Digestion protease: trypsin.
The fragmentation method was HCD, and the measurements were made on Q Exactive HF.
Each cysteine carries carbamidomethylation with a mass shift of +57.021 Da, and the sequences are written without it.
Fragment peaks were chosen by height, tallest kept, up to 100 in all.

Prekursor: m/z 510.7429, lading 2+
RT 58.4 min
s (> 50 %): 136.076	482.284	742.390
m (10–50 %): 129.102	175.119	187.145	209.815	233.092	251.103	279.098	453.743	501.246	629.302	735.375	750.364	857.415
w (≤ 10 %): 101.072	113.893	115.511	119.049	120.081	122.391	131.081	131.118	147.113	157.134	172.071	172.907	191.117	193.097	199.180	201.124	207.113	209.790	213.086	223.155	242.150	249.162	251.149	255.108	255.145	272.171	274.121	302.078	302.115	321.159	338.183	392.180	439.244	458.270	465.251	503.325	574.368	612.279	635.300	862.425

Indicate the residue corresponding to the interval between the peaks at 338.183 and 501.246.
The difference is 163.063, which corresponds to tyrosine (Y), residue mass 163.063.

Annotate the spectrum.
{"175.119": "y1", "338.183": "y2", "501.246": "y3", "629.302": "y4", "742.390": "y5", "857.415": "y6", "279.098": "b2", "392.180": "b3", "321.159": "y2-NH3", "612.279": "y4-NH3", "251.103": "a2", "242.150": "int(LQ)", "101.072": "immonium Q", "136.076": "immonium Y"}

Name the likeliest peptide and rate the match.
- YDLQYYR | secure

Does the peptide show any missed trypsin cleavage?
None.

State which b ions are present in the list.
b2 and b3.

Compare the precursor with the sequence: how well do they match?
From the calculated m/z, 510.7429, an error of 0.0 ppm follows.